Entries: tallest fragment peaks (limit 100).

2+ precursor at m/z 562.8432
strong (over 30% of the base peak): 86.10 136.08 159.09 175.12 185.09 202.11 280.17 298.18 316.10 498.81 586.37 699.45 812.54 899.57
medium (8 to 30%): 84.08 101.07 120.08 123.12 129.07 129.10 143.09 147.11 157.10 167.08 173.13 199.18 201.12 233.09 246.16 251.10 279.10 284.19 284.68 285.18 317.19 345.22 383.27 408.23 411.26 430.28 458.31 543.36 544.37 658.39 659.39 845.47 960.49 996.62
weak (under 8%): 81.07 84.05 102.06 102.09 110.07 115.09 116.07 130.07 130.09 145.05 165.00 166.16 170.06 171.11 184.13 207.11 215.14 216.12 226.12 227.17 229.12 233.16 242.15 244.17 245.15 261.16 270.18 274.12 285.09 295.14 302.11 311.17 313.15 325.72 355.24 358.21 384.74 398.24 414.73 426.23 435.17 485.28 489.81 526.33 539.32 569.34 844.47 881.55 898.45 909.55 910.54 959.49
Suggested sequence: GAPSLLQLVAR
ID confidence: firm
Modifications: none
Molecular formula: C50H89N15O14
Share of listed intensity explained: 55%
Backbone bonds with an ion: 9 of 10
Protein: Rieske (2Fe-2S) region (Esi_0298_0013, D7FVR5)
Residues: 283-293
Ions assigned:
y1: 175.12
y2: 246.16
y3: 345.22
y4: 458.31
y5: 586.37
y6: 699.45
y7: 812.54
y8: 899.57
y9: 996.62
y9^2: 498.81
b2: 129.07
b3: 226.12
b4: 313.15
b6: 539.32
y5-17: 569.34
y8-18: 881.55
y9-18^2: 489.81
b4-18: 295.14
b5-18: 408.23
a2: 101.07
int. PS-28: 157.10
int. PS-18: 167.08
int. VA: 171.11
int. SL-28: 173.13
int. PS: 185.09
int. LL-28: 199.18
int. SL: 201.12
int. LL: 227.17
int. LQ: 242.15
int. PSL-18: 280.17
int. PSL: 298.18
int. PSLL: 411.26
imm Q-17: 84.05
imm L/I: 86.10
Another precursor seems to contribute: YDWDLLAAR, charge 2, m/z 561.78; its peaks: b2 279.10, y3 317.19, y4 430.28, y5 543.36, y6 658.39, y7 844.47

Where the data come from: Derived from Ectocarpus siliculosus. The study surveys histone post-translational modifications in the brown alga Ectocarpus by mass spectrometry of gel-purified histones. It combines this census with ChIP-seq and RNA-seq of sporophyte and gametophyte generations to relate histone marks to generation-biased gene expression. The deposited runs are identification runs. Sample conditions: strain: Ec32; material: histones from isolated nuclei; extract: acid-extracted histones, SDS-PAGE gel band, protease digest. Proteolysis was carried out with trypsin. The mass spectrometer used was Q Exactive HF-X, with HCD as the fragmentation method.